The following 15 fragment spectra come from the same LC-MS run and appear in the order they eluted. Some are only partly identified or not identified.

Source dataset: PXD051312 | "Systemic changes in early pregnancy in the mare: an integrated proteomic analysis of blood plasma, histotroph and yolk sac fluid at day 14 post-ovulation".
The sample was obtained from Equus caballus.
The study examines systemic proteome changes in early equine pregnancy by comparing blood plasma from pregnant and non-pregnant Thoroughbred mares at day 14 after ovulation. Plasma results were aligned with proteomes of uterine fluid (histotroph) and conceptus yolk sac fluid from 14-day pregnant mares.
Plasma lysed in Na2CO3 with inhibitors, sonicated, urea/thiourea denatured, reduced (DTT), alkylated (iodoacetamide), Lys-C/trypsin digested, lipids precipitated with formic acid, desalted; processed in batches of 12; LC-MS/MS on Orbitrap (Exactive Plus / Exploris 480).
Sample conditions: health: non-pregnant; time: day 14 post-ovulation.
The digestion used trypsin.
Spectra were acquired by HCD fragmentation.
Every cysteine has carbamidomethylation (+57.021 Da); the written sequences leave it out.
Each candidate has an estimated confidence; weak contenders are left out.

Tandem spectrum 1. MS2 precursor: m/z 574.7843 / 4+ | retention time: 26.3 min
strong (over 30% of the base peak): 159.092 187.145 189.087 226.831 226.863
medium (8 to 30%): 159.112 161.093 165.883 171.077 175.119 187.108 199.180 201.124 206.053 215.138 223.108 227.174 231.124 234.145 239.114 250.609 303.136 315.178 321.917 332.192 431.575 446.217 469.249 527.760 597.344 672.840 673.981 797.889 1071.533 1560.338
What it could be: {"TSAQWKSYSSVSCQVKHQGK": 0.90}
Order taken from the database: T1-S2, A3-K6, S7-Y8, S9-V11, S12-V15, Q18-K20
Identified fragments:
* 159.092 = immonium W
* 189.087 = b2
* 161.093 = a2
* 672.840 = y12^2
* 469.249 = y4
* 171.077 = b2-H2O
* 1071.533 = y9
* 797.889 = y14^2
* 597.344 = y5
* 332.192 = y3
* 527.760 = y9-NH3^2
* 187.108 = y2-NH3

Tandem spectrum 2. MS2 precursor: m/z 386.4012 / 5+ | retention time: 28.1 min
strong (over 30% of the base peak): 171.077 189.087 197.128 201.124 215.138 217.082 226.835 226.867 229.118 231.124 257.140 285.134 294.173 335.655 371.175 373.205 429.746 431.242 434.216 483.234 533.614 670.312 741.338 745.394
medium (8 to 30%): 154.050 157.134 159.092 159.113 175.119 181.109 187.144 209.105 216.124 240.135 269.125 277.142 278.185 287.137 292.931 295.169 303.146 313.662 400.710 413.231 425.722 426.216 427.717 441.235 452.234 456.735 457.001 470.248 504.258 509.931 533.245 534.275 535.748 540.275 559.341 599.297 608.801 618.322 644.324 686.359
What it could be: {"SEIAHRFNDLGEKHFK": 0.90}
Order taken from the database: S1-E2, H5-D9, G11-E12, H14-K16
Identified fragments:
* 189.087 = a2
* 431.242 = y3
* 217.082 = b2
* 745.394 = y6
* 373.205 = y6^2
* 429.746 = y7^2
* 533.614 = y13^3
* 559.341 = y4
* 216.124 = y3^2
* 533.245 = internal-RFND
* 413.231 = y3-H2O
* 509.931 = y12^3
* 608.801 = y10-H2O^2
* 535.748 = b9^2
* 441.235 = internal-HRF

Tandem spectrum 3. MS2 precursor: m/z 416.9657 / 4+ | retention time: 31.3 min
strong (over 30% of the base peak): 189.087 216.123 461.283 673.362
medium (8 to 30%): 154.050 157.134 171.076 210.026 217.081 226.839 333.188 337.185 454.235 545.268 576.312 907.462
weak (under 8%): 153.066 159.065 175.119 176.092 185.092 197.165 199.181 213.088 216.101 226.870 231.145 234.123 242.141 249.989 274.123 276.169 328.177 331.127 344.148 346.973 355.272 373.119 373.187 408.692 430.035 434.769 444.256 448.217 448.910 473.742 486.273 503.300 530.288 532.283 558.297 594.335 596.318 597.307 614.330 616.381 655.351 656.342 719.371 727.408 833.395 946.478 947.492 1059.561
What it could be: {"SENFKLLCPDGTRK": 0.99}
Order taken from the database: S1-E2, G11-K14
Identified fragments:
* 673.362 = y6
* 189.087 = a2
* 461.283 = y4
* 576.312 = y5
* 337.185 = y6^2
* 217.081 = b2
* 545.268 = b9^2
* 833.395 = y7
* 655.351 = y6-H2O
* 231.145 = y4^2
* 594.335 = y10^2
* 503.300 = internal-NFKL
* 408.692 = y7-NH3^2
* 276.169 = internal-FK
* 213.088 = internal-PD
* 328.177 = y6-H2O^2
* 656.342 = y6-NH3
* 185.092 = internal-PD-CO
* 274.123 = internal-LC
* 444.256 = y4-NH3
* 719.371 = b6
* 331.127 = b3
* 558.297 = y5-H2O
* 373.119 = internal-CPD
* 473.742 = y8^2
* 355.272 = internal-KLL
* 530.288 = y9^2
* 946.478 = y8
* 1059.561 = y9

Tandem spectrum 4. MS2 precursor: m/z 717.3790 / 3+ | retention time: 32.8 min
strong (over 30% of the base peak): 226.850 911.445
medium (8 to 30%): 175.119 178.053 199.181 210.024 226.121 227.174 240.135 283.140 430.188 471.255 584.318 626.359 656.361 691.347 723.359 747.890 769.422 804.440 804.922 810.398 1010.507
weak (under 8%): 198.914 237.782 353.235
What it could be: {"GDKELLIGGEKVTSGSTTTTR": 0.90}
Order taken from the database: G1-E4, G8-K11, G15-T20
Identified fragments:
* 911.445 = y9
* 1010.507 = y10
* 175.119 = y1
* 810.398 = y8
* 430.188 = b4
* 723.359 = y7
* 656.361 = b6
* 691.347 = y14^2
* 804.440 = y16^2
* 283.140 = b3-H2O
* 747.890 = y15^2
* 199.181 = internal-LL-CO
* 227.174 = internal-LL

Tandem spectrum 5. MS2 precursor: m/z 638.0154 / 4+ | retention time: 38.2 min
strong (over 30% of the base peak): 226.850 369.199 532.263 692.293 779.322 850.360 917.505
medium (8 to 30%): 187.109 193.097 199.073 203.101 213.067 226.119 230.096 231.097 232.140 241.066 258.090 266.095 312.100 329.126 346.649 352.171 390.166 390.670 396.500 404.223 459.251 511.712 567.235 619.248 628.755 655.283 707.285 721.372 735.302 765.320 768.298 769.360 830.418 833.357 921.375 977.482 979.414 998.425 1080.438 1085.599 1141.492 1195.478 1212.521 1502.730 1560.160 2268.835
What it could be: {"CPAGYAGRFCDVDTEASCYHGR": 0.99}
Order taken from the database: C1-P2, G4-V12, G21-R22
Identified fragments:
* 779.322 = y6
* 850.360 = y7
* 692.293 = y5
* 369.199 = y3
* 532.263 = y4
* 232.140 = y2
* 329.126 = b3
* 231.097 = internal-TE
* 1080.438 = y9
* 735.302 = b13^2
* 979.414 = y8
* 1195.478 = y10
* 203.101 = internal-TE-CO
* 619.248 = b11-H2O^2
* 346.649 = y5^2
* 352.171 = y3-NH3
* 226.119 = internal-PAG
* 230.096 = a2
* 258.090 = b2
* 390.166 = y6^2

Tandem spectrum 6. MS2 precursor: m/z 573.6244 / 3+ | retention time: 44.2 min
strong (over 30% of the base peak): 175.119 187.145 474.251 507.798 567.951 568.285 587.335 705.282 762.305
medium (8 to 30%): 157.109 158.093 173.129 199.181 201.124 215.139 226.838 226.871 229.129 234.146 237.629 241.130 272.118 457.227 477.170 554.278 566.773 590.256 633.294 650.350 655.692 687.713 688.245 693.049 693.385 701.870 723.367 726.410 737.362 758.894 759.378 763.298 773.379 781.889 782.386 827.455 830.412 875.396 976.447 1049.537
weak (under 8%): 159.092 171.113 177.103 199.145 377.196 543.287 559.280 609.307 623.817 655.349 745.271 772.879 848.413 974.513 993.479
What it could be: {"RCCLDGLTRLPMAR": 0.99}
Order taken from the database: T8-R9
Identified fragments:
* 507.798 = y9^2
* 187.145 = internal-LT-CO
* 175.119 = y1
* 705.282 = b5
* 474.251 = y4
* 568.285 = prec-NH3^3 M+1
* 567.951 = prec-NH3^3
* 762.305 = b6
* 587.335 = y5
* 827.455 = y7-NH3
* 782.386 = y13^2 M+1
* 215.139 = internal-LT
* 566.773 = b9^2
* 781.889 = y13^2
* 157.109 = y1-H2O
* 773.379 = y13-NH3^2
* 158.093 = y1-NH3
* 726.410 = y6-NH3
* 477.170 = b3
* 737.362 = b12^2
* 875.396 = b7
* 237.629 = y4^2
* 229.129 = y2-NH3
* 701.870 = y12^2
* 457.227 = y4-NH3
* 590.256 = b4
* 377.196 = y3
* 171.113 = internal-GL
* 772.879 = b13^2
* 745.271 = b6-NH3

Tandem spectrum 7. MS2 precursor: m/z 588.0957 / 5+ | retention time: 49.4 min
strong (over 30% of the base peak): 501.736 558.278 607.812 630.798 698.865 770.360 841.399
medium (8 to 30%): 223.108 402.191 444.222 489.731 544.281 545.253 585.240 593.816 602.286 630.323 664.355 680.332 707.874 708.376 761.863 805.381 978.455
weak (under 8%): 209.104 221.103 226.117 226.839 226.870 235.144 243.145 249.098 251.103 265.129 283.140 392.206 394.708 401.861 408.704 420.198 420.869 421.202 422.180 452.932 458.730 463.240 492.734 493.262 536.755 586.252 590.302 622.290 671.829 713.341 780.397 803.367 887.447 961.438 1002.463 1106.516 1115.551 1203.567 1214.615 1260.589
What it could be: {"AQHRHWADLVLSYVGPQHAGKYSCR": 0.99}
Order taken from the database: A1-R4, S23-R25
Identified fragments:
* 501.736 = b8^2
* 558.278 = b9^2
* 630.798 = y11^2
* 607.812 = b10^2
* 698.865 = b12-H2O^2
* 841.399 = y7
* 770.360 = y6
* 680.332 = y12^2
* 978.455 = y8
* 602.286 = y10^2
* 489.731 = y8^2
* 664.355 = b11^2
* 223.108 = internal-SY-CO
* 805.381 = y14^2
* 585.240 = y4
* 761.863 = y13^2
* 545.253 = y9-NH3^2
* 708.376 = b12^2 M+1
* 444.222 = b7^2
* 707.874 = b12^2
* 630.323 = b5
* 1002.463 = b8
* 422.180 = y3
* 209.104 = internal-HA
* 1106.516 = y9
* 421.202 = y7^2
* 408.704 = b6^2
* 226.117 = internal-PQ
* 420.198 = internal-GPQH
* 420.869 = y11^3
* 1115.551 = b9
* 713.341 = y5
* 1260.589 = y11
* 493.262 = b4
* 401.861 = y10^3
* 283.140 = internal-GPQ
* 492.734 = b8-H2O^2
* 251.103 = internal-SY
* 780.397 = b13-H2O^2
* 622.290 = y11-NH3^2
* 1214.615 = b10
* 1203.567 = y10
* 961.438 = y8-NH3

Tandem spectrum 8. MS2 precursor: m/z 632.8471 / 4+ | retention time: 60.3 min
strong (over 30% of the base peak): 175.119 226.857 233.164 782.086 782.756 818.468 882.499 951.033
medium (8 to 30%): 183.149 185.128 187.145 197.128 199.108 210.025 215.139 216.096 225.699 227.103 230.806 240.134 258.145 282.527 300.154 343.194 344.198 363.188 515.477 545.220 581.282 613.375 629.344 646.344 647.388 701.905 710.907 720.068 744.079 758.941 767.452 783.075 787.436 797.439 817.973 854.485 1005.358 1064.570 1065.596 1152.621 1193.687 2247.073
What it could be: {"ALDASGLHGLTALRHLDLSGNQLR": 0.90}
Order taken from the database: A1-L2, S5-L7, G9-L10, T11-R14, H15-D17, L18-L23
Identified fragments:
* 882.499 = y16^2
* 782.086 = y22^3
* 175.119 = y1
* 951.033 = y17^2
* 185.128 = b2
* 787.436 = y7
* 797.439 = y14^2
* 720.068 = y20^3
* 258.145 = internal-SGL
* 1152.621 = y10
* 240.134 = internal-SGL-H2O
* 300.154 = b3
* 216.096 = internal-ASG
* 646.344 = y11-NH3^2

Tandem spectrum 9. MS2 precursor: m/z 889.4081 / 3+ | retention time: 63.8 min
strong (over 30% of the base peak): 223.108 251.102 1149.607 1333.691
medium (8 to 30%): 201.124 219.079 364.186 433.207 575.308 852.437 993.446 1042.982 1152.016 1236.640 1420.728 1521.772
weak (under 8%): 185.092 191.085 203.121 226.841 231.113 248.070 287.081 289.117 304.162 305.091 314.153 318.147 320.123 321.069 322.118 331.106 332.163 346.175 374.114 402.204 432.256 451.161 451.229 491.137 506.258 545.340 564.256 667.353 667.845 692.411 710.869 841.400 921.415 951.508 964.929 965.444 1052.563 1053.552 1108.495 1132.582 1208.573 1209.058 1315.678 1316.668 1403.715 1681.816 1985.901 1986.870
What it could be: {"SYLSMVGSCCTSPSPTVCFLKER": 0.99}
Order taken from the database: S1-Y2, E22-R23
Identified fragments:
* 223.108 = a2
* 1333.691 = y11
* 251.102 = b2
* 1149.607 = y9
* 1420.728 = y12
* 852.437 = y6
* 993.446 = y17^2
* 433.207 = b4-H2O
* 1521.772 = y13
* 364.186 = b3
* 1042.982 = y18^2
* 1236.640 = y10
* 575.308 = y9^2
* 1152.016 = y20^2
* 201.124 = internal-LS
* 219.079 = internal-SM
* 304.162 = y2
* 432.256 = y3
* 287.081 = internal-GSC-H2O
* 545.340 = y4
* 692.411 = y5
* 667.353 = y11^2
* 1316.668 = y11-NH3
* 314.153 = internal-LSM-H2O
* 1681.816 = y14
* 951.508 = y7
* 191.085 = internal-SM-CO
* 1052.563 = y8
* 321.069 = internal-CC
* 248.070 = internal-SC
* 305.091 = internal-GSC
* 841.400 = y14^2
* 346.175 = b3-H2O
* 710.869 = y12^2
* 185.092 = internal-SP
* 1108.495 = y19^2
* 921.415 = y15^2
* 964.929 = y16^2
* 1132.582 = y9-NH3
* 1315.678 = y11-H2O
* 318.147 = internal-SMV
* 1985.901 = y17
* 332.163 = internal-LSM

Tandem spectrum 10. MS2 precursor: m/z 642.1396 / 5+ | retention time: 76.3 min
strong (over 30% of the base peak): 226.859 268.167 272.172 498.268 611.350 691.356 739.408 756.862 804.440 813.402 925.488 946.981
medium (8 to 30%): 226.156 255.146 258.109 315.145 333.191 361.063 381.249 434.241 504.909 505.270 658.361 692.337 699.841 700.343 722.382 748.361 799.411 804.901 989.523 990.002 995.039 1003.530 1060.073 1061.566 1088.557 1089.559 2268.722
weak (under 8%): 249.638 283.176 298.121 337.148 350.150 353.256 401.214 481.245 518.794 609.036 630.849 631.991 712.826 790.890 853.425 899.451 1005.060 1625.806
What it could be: {"KSCHTGLGRSAGWNIPIGLLYWQLPEPR": 0.90}
Order taken from the database: K1-W13, P16-G18, P27-R28
Identified fragments:
* 756.862 = b14^2
* 498.268 = y4
* 813.402 = b15^2
* 272.172 = y2
* 946.981 = b18^2
* 739.408 = y6
* 611.350 = y5
* 268.167 = internal-PIG
* 925.488 = y7
* 1003.530 = b19^2
* 255.146 = y2-NH3
* 1089.559 = y8 M+1
* 504.909 = b14^3
* 1088.557 = y8
* 722.382 = y6-NH3
* 1060.073 = b20^2
* 700.343 = b13^2 M+1
* 315.145 = internal-WQ
* 989.523 = y16-NH3^2
* 381.249 = internal-IPIG
* 699.841 = b13^2
* 804.901 = b15-NH3^2
* 350.150 = internal-YW
* 249.638 = y4^2
* 481.245 = y4-NH3
* 1625.806 = b15
* 853.425 = b16-NH3^2
* 401.214 = y3

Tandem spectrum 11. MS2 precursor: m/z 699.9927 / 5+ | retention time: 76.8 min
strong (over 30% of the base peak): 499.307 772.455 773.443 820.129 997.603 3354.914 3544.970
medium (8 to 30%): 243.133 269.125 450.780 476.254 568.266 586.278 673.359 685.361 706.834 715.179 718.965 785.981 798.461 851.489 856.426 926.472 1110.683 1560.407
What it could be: {"VAEGTQVIELPFKGDDITM[Oxidation]VLILPKPEKSLAK": 0.60}
Identified fragments:
* 997.603 = y9
* 772.455 = y7
* 499.307 = y9^2
* 586.278 = b6
* 685.361 = b7
* 1110.683 = y10
* 568.266 = b6-H2O
* 243.133 = internal-IE
* 450.780 = y8^2

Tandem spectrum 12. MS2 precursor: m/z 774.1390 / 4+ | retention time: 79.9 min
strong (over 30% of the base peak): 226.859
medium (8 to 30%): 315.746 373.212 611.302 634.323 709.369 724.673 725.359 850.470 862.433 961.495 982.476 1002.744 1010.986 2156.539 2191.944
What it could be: {"FRIEDSFSVKEHLQDMGLVDLFNPEK": 0.60}
Identified fragments:
* 373.212 = y3
* 862.433 = y7
* 634.323 = y5
* 961.495 = y8
* 982.476 = b8
* 611.302 = b15^3

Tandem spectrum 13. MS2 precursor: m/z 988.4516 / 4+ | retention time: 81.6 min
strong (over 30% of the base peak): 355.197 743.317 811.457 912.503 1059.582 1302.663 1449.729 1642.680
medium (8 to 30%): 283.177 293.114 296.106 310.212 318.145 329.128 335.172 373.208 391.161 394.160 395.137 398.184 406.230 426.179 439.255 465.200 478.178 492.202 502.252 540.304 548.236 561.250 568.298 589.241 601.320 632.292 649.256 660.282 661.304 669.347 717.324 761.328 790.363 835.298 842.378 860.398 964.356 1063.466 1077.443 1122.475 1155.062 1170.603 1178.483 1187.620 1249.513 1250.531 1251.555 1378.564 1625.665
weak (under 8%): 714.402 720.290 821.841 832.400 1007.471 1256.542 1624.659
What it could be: {"TYEATLEKCCAEADPPACYATVFDQFTPLVEEPK": 0.90}
Order taken from the database: T1-E3, T5-C10, A11-D14, P15-V22, E32-K34
Identified fragments:
* 811.457 = y7
* 1642.680 = b14
* 912.503 = y8
* 1449.729 = y12
* 355.197 = y3-H2O
* 1059.582 = y9
* 1302.663 = y11
* 568.298 = internal-PLVEE
* 394.160 = b3
* 426.179 = internal-PPAC
* 502.252 = y4
* 660.282 = internal-PPACYA
* 601.320 = y5
* 391.161 = internal-FDQ
* 439.255 = internal-PLVE
* 329.128 = internal-PAC
* 310.212 = internal-PLV
* 1155.062 = y20^2
* 1187.620 = y10
* 589.241 = internal-PPACY
* 373.208 = y3
* 465.200 = b4
* 1170.603 = y10-NH3
* 406.230 = y7^2
* 548.236 = b5-H2O
* 395.137 = internal-ACY
* 790.363 = b7-H2O
* 1625.665 = b14-NH3
* 293.114 = internal-YE
* 1251.555 = b22^2
* 714.402 = y6
* 821.841 = b14^2
* 1624.659 = b14-H2O
* 1256.542 = b10
* 720.290 = b12-NH3^2

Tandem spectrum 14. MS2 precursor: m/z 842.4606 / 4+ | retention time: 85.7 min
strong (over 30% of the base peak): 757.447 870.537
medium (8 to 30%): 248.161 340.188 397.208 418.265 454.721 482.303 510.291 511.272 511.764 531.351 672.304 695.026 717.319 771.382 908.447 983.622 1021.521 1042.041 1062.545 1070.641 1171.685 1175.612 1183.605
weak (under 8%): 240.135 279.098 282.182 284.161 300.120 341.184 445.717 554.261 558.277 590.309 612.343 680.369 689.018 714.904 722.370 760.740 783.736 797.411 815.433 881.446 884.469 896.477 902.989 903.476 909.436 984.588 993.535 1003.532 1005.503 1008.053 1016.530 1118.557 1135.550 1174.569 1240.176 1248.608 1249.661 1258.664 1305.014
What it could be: {"HSSFVNVHLPKLSISGTYDLTSILPELGITK": 0.99}
Order taken from the database: H1-V5, K11-L12, S13-T17, Y18-D19, P25-E26, G28-I29, T30-K31
Identified fragments:
* 757.447 = y7
* 870.537 = y8
* 695.026 = b19^3
* 454.721 = b8^2
* 1021.521 = b9
* 771.382 = b7
* 1070.641 = y10
* 1042.041 = b19^2
* 397.208 = internal-PELG
* 908.447 = b8
* 418.265 = y4
* 248.161 = y2
* 983.622 = y9
* 531.351 = y5
* 510.291 = internal-PELGI
* 1171.685 = y11
* 511.272 = b9^2
* 340.188 = internal-LPE
* 1183.605 = b22-H2O^2
* 672.304 = b6
* 279.098 = internal-YD
* 445.717 = b8-H2O^2
* 680.369 = b12^2
* 558.277 = b5
* 1118.557 = b10
* 341.184 = b9^3
* 902.989 = b17^2
* 1240.176 = b23-H2O^2
* 714.904 = b13-H2O^2
* 815.433 = b15-NH3^2

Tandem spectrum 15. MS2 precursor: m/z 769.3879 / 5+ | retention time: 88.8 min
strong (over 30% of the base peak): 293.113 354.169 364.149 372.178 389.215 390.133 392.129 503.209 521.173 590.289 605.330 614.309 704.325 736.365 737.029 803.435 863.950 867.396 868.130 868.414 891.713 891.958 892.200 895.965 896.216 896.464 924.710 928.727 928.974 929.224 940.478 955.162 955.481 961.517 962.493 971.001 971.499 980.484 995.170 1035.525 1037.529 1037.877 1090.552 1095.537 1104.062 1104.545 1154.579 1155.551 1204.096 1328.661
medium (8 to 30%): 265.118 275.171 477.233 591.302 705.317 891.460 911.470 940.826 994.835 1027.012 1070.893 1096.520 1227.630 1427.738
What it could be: {"MMEEIVKYEALVVTHESTIRFLQDIYNSNNQK": 0.99}
Order taken from the database: M1-E3, I5-V6, E9-V12, S17-D24, S28-N29, Q31-K32
Identified fragments:
* 390.133 = internal-MEE
* 704.325 = y6
* 867.396 = y7
* 590.289 = y5
* 995.170 = y25^3 M+1
* 372.178 = internal-EEI
* 1035.525 = y17^2
* 1154.579 = y19^2
* 364.149 = internal-YEA
* 971.499 = y16^2 M+1
* 955.162 = b24^3
* 962.493 = y16-NH3^2
* 1204.096 = y20^2
* 736.365 = y18^3
* 980.484 = y8
* 1104.062 = y18^2
* 392.129 = b3
* 971.001 = y16^2
* 389.215 = y3
* 1095.537 = y18-NH3^2
* 354.169 = internal-EEI-H2O
* 1037.529 = y26^3
* 521.173 = b4
* 940.478 = y24^3
* 275.171 = y2
* 477.233 = internal-YEAL
* 994.835 = y25^3
* 1027.012 = y17-NH3^2